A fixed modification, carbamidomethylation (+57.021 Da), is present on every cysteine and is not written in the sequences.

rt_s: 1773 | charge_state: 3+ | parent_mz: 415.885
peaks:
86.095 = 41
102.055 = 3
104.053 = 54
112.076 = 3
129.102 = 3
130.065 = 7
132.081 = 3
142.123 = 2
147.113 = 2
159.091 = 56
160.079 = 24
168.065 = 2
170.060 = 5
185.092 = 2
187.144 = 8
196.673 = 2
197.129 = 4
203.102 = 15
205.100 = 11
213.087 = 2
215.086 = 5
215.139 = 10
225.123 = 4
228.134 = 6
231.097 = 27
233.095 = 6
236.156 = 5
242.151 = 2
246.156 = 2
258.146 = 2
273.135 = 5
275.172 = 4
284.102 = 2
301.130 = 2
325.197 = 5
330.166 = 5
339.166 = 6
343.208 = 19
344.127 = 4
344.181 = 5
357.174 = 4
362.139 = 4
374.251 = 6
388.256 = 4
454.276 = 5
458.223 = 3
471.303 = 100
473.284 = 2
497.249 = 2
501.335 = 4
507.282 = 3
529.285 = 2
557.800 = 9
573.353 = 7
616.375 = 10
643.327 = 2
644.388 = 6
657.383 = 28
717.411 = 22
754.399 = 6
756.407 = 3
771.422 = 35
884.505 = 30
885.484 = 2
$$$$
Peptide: MTELNWPARK
Assignment confidence: 0.99
Mods: none | Protein: Glycosyl transferase family 1 domain-containing protein (SMACR_05699, A0A8S8ZNX9) | Position in protein: 623-632 | Measured neutral mass: 1244.633 Da | Residues the ladder does not order: A8-R9
Annotation: 86.095 = L/I immonium | 102.055 = E immonium | 104.053 = M immonium | 129.102 = y1-H2O | 147.113 = y1 | 159.091 = W immonium | 203.102 = TE-CO internal | 205.100 = a2 | 213.087 = TE-H2O internal | 215.086 = b2-H2O | 228.134 = LN internal | 231.097 = TE internal | 233.095 = b2 | 236.156 = y4^2 | 273.135 = NW-CO internal | 301.130 = NW internal | 325.197 = PAR internal | 339.166 = ELN-H2O internal | 344.127 = b3-H2O | 344.181 = TEL internal | 357.174 = ELN internal | 362.139 = b3 | 374.251 = y3 | 454.276 = y4-NH3 | 458.223 = TELN internal | 471.303 = y4 | 507.282 = y8^2 | 557.800 = y9^2 | 657.383 = y5 | 754.399 = y6-NH3 | 771.422 = y6 | 884.505 = y7

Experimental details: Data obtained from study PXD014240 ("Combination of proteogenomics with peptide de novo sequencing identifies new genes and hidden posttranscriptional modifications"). Organism of origin: Sordaria macrospora. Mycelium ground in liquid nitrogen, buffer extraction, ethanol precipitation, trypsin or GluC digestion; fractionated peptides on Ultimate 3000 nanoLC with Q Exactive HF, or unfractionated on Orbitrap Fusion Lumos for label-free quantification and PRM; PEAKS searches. Experimental condition: strain: R19027 (wild type); genotype: wild type; genome: PRJNA391581; material: mycelium; time: 7 days; medium: BMM liquid medium; method: trypsin digestion, pH 8. Proteolytic enzyme: trypsin.